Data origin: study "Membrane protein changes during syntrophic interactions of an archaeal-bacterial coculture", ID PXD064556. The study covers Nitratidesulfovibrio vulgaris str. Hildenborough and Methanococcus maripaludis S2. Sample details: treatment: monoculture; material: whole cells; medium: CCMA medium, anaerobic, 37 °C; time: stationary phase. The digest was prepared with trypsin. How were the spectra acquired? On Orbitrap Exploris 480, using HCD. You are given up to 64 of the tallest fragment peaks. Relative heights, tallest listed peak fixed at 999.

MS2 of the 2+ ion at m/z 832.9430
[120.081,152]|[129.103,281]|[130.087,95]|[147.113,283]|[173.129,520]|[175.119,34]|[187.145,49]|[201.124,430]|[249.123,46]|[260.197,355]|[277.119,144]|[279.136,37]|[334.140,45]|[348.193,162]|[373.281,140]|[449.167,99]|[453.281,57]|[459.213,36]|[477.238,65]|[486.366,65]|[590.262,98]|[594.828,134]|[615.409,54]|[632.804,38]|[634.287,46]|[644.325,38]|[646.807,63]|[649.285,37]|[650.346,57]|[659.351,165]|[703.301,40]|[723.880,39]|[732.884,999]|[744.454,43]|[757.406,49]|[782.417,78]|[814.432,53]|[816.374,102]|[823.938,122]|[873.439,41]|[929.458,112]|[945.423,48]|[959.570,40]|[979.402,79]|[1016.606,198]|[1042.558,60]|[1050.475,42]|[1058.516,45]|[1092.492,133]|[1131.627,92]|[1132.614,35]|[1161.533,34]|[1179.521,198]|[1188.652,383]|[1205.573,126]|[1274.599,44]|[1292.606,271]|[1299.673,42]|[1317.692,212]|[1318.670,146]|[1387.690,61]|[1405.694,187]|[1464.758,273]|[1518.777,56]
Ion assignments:
* 147.113 = y(1)
* 260.197 = y(2)
* 373.281 = y(3)
* 486.366 = y(4)
* 615.409 = y(5)
* 744.454 = y(6)
* 1016.606 = y(9)
* 1131.627 = y(10)
* 1188.652 = y(11)
* 594.828 = y(11)²⁺
* 1317.692 = y(12)
* 659.351 = y(12)²⁺
* 1464.758 = y(13)
* 732.884 = y(13)²⁺
* 782.417 = y(14)²⁺
* 201.124 = b(2)
* 348.193 = b(3)
* 477.238 = b(4)
* 649.285 = b(6)
* 1050.475 = b(10)
* 1179.521 = b(11)
* 590.262 = b(11)²⁺
* 1292.606 = b(12)
* 646.807 = b(12)²⁺
* 1405.694 = b(13)
* 1518.777 = b(14)
* 129.103 = y(1)-H2O
* 130.087 = y(1)-NH3
* 1299.673 = y(12)-H2O
* 650.346 = y(12)-H2O²⁺
* 723.880 = y(13)-H2O²⁺
* 1274.599 = b(12)-H2O
* 1387.690 = b(13)-H2O
* 173.129 = a(2)
* 823.938 = parent-H2O²⁺
* 249.123 = FE-CO internal
* 277.119 = FE internal
* 334.140 = FEG internal
* 449.167 = FEGD internal
* 459.213 = SEEI internal
* 120.081 = imm. F
Call: TVFEGDGKSEEIIIK
Conf.: 99%
PTMs: none
Chemical formula: C74H121N17O26
Calculated monoisotopic mass: 1663.8669 Da
Precursor error: +2.7 ppm
Matched intensity: 83%
Bond coverage: 12 of 14
Taxon: Methanococcus maripaludis
Neutral mass: 1663.871 Da
Residues whose order the peaks leave open: G7-S9